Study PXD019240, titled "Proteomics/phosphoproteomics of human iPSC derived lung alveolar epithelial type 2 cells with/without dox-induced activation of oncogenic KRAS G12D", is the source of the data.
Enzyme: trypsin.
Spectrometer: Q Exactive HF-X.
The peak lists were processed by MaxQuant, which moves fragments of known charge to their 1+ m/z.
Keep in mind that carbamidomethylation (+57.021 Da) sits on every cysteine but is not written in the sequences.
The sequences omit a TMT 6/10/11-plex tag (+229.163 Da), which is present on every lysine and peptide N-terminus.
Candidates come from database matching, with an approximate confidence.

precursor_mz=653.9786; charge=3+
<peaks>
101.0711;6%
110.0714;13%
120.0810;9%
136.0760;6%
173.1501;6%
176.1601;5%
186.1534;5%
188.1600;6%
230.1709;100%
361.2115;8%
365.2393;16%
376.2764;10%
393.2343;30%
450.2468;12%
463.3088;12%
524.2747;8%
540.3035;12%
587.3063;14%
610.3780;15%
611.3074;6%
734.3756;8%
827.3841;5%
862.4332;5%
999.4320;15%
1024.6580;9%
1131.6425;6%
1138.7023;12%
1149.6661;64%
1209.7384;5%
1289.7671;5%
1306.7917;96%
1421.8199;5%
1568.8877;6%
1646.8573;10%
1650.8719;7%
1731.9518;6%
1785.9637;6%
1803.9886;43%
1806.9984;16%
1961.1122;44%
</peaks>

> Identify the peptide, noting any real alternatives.
#1 MYSTDDGVQFHAFGR | confident, 99%

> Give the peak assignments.
101.07 = imm. Q, 110.07 = imm. H, 120.08 = imm. F, 136.08 = imm. Y, 230.17 = whole tag, 361.21 = b1, 450.25 = y4, 524.27 = b2, 587.31 = y5, 611.31 = b3, 734.38 = y6, 827.38 = b5, 862.43 = y7, 999.43 = b7

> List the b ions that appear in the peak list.
b1, b2, b3, b5 and b7.

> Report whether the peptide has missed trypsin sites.
Missed sites: 0.